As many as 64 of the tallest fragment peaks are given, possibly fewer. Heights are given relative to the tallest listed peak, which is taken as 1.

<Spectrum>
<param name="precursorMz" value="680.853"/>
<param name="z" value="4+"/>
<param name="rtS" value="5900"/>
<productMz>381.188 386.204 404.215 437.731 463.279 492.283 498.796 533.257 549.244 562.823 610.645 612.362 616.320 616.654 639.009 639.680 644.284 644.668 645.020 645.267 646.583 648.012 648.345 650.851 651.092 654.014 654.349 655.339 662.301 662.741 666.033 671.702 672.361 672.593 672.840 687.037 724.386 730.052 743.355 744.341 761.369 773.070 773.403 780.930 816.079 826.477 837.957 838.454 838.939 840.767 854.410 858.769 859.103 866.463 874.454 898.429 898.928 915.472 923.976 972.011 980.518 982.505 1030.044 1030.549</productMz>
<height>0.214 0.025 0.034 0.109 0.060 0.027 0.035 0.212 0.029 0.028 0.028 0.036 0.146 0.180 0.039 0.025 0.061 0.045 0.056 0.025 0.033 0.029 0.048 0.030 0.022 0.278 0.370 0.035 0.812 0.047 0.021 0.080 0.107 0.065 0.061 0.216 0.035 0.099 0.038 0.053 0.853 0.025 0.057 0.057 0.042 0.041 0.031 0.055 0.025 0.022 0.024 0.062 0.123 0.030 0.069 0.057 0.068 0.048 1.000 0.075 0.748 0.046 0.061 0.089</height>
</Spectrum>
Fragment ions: {"y3 +EQK": 404.22, "y4 +E": 533.26, "y5 +E": 662.30, "y6 +V": 761.37, "y6^2+": 381.19, "y7 +I": 874.45, "y7^2+": 437.73, "y16^2+": 898.43, "y23^3+": 840.77, "b8": 826.48, "b9^2+ +V": 463.28, "b10^2+ +A": 498.80, "b11^2+ +Q": 562.82, "b12^2+ +V": 612.36, "b15^2+ +HAE": 780.93, "b16^2+ +N": 837.96, "b17^2+ +G": 866.46, "b18^2+ +D": 923.98, "b18^3+": 616.32, "b19^2+ +I": 980.52, "b19^3+": 654.01, "b20^2+ +V": 1030.04, "b20^3+": 687.04, "b21^3+ +E": 730.05, "b22^3+ +E": 773.07, "b23^3+ +E": 816.08, "b24^3+ +Q": 858.77, "y3-H2O": 386.20, "y5-H2O": 644.28, "y6-H2O": 743.36, "y6-NH3": 744.34, "b19-NH3^2+": 972.01, "b18^3+ iso1": 616.65, "b19^3+ iso1": 654.35, "b22^3+ iso1": 773.40, "b16^2+ iso1": 838.45, "b24^3+ iso1": 859.10, "y16^2+ iso1": 898.93, "b20^2+ iso1": 1030.55}
Leading candidate: SLIRDLGAVAQVHAENGDIVEEEQK (prob. 0.99)
Molecular formula: C115H190N34O42
Monoisotopic mass: 2719.3777 Da
Explained intensity: 86%
Bond coverage: 16 of 24
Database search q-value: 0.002
Protein match: Dihydropyrimidinase-related protein 4 (Dpysl4, O35098)
Protein positions: 186-210
Protein's organism: Mus musculus
Termini: one end was not made by the enzyme
Order taken from the database: S1-L2, I3-A8, H13-E15

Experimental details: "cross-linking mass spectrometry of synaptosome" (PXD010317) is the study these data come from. In terms of species, the sample is from Mus musculus. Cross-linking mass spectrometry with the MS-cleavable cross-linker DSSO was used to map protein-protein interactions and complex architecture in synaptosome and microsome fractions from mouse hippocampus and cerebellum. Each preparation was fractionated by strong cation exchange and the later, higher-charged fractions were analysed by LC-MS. Experimental condition: run type: fraction series; strain: C57BL/6; material: cerebellum; extract: synaptosome fraction; treatment: DSSO cross-linking; fraction: SCX fraction 17. Protease for the digest: trypsin. The measurements used LTQ Orbitrap Elite as the mass spectrometer and CID for fragmentation.